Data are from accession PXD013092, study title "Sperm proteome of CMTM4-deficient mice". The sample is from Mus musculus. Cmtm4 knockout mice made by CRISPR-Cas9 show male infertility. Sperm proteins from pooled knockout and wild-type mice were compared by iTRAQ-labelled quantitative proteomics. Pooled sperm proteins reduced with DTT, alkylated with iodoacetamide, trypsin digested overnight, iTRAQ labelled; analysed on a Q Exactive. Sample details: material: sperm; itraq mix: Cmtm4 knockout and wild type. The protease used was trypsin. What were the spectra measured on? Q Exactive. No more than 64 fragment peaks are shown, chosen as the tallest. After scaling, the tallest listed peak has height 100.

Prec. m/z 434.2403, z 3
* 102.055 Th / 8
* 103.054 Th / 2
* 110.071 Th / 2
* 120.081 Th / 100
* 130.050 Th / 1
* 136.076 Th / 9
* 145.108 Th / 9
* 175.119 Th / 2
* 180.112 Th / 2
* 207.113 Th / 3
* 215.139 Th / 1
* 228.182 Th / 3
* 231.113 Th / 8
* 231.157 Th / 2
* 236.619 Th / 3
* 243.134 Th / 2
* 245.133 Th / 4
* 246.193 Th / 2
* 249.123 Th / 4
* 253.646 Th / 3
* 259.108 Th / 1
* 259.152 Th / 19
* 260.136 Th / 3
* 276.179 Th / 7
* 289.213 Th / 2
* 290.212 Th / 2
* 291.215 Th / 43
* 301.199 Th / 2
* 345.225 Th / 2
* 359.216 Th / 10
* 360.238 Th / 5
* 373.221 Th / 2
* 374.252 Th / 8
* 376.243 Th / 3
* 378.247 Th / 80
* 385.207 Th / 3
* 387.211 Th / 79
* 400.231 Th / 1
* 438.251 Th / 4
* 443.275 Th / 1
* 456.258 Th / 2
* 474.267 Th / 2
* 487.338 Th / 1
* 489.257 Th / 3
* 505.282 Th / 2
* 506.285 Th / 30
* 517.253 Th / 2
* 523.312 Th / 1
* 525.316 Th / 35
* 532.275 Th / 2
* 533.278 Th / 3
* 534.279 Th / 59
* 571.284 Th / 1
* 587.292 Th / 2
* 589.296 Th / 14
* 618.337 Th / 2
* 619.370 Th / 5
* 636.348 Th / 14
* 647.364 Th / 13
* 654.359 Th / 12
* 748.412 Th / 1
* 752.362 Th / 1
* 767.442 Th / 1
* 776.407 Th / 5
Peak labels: 291.215 = y1 +K[iTRAQ4plex] | 378.247 = y2 +S | 525.316 = y3 +F | 654.359 = y4 +E | 767.442 = y5 +L | 259.152 = b1 +[iTRAQ4plex]-N | 387.211 = b2 +Q | 534.279 = b3 +F | 647.364 = b4 +L | 776.407 = b5 +E | 360.238 = y2-H2O | 636.348 = y4-H2O | 517.253 = b3-NH3 | 231.157 = a1 | 359.216 = a2 | 506.285 = a3 | 619.370 = a4 | 748.412 = a5 | 215.139 = internal-LE-CO | 243.134 = internal-LE | 102.055 = Imm-E | 120.081 = Imm-F | 145.108 = cleaved tag
Candidate: [iTRAQ4plex]-NQFLEFSK[iTRAQ4plex]
Probability correct: 99%
Modifications: an iTRAQ 4-plex tag on the N-terminus and an iTRAQ 4-plex tag on K8
Theoretical neutral mass: 1299.7067 Da
Mass error: -5.8 ppm
Share of listed intensity explained: 81%
Cleavages seen: 7 of 7
Precursor neutral mass: 1299.699 Da